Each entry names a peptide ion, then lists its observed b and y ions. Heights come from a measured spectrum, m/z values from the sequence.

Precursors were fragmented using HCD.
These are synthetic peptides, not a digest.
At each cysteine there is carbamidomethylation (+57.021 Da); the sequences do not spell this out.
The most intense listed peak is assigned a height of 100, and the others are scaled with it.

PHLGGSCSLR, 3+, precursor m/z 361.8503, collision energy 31
    175.119  31% = y1
    188.121  2% = y3++
    203.116  4% = b4++
    231.627  2% = b5++
    235.119  50% = b2
    268.136  6% = y4++
    275.143  3% = b6++
    288.203  25% = y2
    348.203  7% = b3
    375.235  100% = y3
    405.224  4% = b4
    462.246  20% = b5
    535.266  32% = y4
    549.278  10% = b6
    622.298  2% = y5
    736.341  2% = y7

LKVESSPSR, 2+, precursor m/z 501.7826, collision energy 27
    175.119  1% = y1
    242.186  34% = b2
    341.255  12% = b3
    359.204  3% = y3
    445.241  30% = y8++
    446.236  5% = y4
    470.297  4% = b4
    533.268  17% = y5
    557.329  2% = b5
    662.310  37% = y6
    761.379  100% = y7
    889.474  1% = y8

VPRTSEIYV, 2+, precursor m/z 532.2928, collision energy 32
    118.086  15% = y1
    197.128  1% = b2
    281.150  37% = y2
    335.680  4% = b6++
    353.230  2% = b3
    392.222  1% = b7++
    482.759  1% = y8++
    541.309  2% = b5
    670.352  100% = b6
    783.436  99% = b7
    946.499  26% = b8
    964.510  5% = y8

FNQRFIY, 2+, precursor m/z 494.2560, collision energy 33
    182.081  94% = y1
    262.119  21% = b2
    273.643  18% = b4++
    295.165  10% = y2
    347.177  7% = b5++
    546.278  72% = b4
    598.335  23% = y4
    693.347  90% = b5
    726.393  89% = y5
    806.431  47% = b6
    840.436  100% = y6

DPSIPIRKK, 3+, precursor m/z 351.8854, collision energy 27
    147.113  7% = y1
    213.087  7% = b2
    272.700  3% = y4++
    300.119  3% = b3
    321.227  100% = y5++
    377.769  7% = y6++
    421.285  23% = y7++
    431.309  3% = y3
    469.811  13% = y8++
    544.393  4% = y4
    641.446  61% = y5
    754.530  2% = y6
    841.562  2% = y7

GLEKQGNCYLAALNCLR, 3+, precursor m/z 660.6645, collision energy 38
    171.113  16% = b2
    175.119  20% = y1
    288.203  5% = y2
    300.155  2% = b3
    364.190  2% = b7++
    444.206  9% = b8++
    448.234  9% = y3
    556.309  6% = b5
    562.277  43% = y4
    613.330  3% = b6
    675.361  39% = y5
    727.373  12% = b7
    746.398  65% = y6
    817.435  100% = y7
    887.404  11% = b8
    930.519  37% = y8
    1050.467  7% = b9
    1093.582  6% = y9

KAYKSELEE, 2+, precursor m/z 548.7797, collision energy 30
    148.060  100% = y1
    200.139  15% = b2
    277.103  24% = y2
    363.203  24% = b3
    390.187  9% = y3
    410.732  15% = b7++
    475.253  88% = b8++
    491.298  22% = b4
    707.372  22% = b6
    734.357  16% = y6
    820.456  59% = b7
    897.420  63% = y7
    949.499  54% = b8
    968.457  78% = y8